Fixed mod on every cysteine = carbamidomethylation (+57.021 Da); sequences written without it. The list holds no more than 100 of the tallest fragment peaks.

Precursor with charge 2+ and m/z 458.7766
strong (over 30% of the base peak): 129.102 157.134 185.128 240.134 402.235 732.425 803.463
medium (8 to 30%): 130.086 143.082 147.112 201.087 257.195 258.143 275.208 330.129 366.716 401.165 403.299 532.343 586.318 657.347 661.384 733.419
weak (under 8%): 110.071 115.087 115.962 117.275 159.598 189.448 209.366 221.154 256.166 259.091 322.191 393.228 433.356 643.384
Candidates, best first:
1. IAAEEKKK (very high, 99%)
PTMs: none | Molecular formula: C40H73N11O13 | Intensity explained: 90% | Precursor neutral mass: 915.539 Da | Stretches of unproven order: none
What each peak is:
- internal AA-CO, 115.09
- y1-H2O, 129.10
- y1-NH3, 130.09
- internal AA, 143.08
- y1, 147.11
- a2, 157.13
- b2, 185.13
- internal AE, 201.09
- internal EK-H2O, 240.13
- b3, 256.17
- y2-H2O, 257.20
- internal EK, 258.14
- internal EE, 259.09
- y2, 275.21
- y5-H2O++, 322.19
- internal AEE, 330.13
- y6++, 366.72
- y7-H2O++, 393.23
- internal AAEE, 401.17
- y7++, 402.24
- y3, 403.30
- y4, 532.34
- y5, 661.38
- y6, 732.43
- y7, 803.46

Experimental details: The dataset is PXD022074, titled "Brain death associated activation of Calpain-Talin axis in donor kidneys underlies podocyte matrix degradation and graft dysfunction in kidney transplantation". Taxon: Homo sapiens. Sample details: run type: fraction series; material: kidney cortex biopsy, pooled; fraction: gel slice 24. Proteins were digested with trypsin. Source instrument: Q Exactive HF.